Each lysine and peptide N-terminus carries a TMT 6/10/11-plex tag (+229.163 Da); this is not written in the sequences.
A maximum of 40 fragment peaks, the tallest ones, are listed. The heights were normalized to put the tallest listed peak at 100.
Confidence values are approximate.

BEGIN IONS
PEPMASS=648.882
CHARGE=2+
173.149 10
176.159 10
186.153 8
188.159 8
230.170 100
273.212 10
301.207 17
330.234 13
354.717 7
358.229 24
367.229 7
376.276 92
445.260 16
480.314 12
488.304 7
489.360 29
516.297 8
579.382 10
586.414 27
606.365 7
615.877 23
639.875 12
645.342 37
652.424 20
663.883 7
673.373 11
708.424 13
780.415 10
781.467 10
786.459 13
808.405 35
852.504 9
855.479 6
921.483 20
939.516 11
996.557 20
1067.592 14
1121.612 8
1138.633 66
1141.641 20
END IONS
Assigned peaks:
mz,ion
230.170,cleaved tag
376.276,y(1)
645.342,b(5)
808.405,b(6)
489.360,y(2)
358.229,b(2)
652.424,y(3)
921.483,b(7)
996.557,y(7)
301.207,b(1)
445.260,b(3)
330.234,a(2)
639.875,precursor-H2O++
273.212,a(1)
780.415,a(6)
781.467,y(4)
852.504,y(5)
516.297,b(4)
488.304,a(4)
Candidate sequences: {"AGSAEYLK": "99%"}
Chemical formula: C53[13C]8H99N11[15N]2O17
Share of listed intensity explained: 62%
Measured neutral mass: 1295.749 Da

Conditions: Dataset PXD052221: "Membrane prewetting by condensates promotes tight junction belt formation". The sample originates from Canis lupus familiaris. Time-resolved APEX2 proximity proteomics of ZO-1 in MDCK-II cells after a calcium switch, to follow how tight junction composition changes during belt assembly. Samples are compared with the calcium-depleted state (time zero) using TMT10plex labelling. Recorded for this sample: strain: MDCK-II. Digestion was done with trypsin. What were the spectra measured on? Orbitrap Fusion Lumos.